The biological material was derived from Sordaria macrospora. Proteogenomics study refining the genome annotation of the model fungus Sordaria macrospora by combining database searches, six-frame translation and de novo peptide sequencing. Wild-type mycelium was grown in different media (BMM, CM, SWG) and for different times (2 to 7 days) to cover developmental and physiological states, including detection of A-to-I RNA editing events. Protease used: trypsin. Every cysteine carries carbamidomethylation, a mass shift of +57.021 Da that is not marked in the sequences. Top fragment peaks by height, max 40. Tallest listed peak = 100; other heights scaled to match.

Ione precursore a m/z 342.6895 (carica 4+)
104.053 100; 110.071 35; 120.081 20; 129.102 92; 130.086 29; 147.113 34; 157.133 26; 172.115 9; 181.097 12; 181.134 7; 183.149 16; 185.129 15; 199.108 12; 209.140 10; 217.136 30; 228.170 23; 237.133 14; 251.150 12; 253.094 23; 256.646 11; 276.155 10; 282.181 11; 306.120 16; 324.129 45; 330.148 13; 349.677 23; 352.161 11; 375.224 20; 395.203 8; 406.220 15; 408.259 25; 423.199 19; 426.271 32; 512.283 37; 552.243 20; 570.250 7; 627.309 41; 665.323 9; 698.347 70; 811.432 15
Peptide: KVPTMLADHVEK
Estimated confidence: near certain
Error: +0.7 ppm | Explained intensity: 83% | Backbone bonds with an ion: 9 of 11 | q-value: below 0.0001 | Protein: Acetyl-CoA hydrolase (SMACR_09176, A0A8S8ZFY2) | Protein positions: 52-63 | Order taken from the database: K1-V2, P3-T4
Peak assignments: 147.113 [y1], 276.155 [y2], 375.224 [y3], 512.283 [y4], 256.646 [y4^2], 627.309 [y5], 698.347 [y6], 349.677 [y6^2], 811.432 [y7], 406.220 [y7^2], 228.170 [b2], 426.271 [b4], 129.102 [y1-H2O], 130.086 [y1-NH3], 408.259 [b4-H2O], 157.133 [LA-CO internal], 181.097 [PT-H2O internal], 185.129 [LA internal], 199.108 [PT internal], 209.140 [HV-CO internal], 237.133 [HV internal], 253.094 [DH internal], 324.129 [ADH internal], 330.148 [PTM internal], 352.161 [DHV internal], 423.199 [ADHV internal], 104.053 [imm(M)], 110.071 [imm(H)]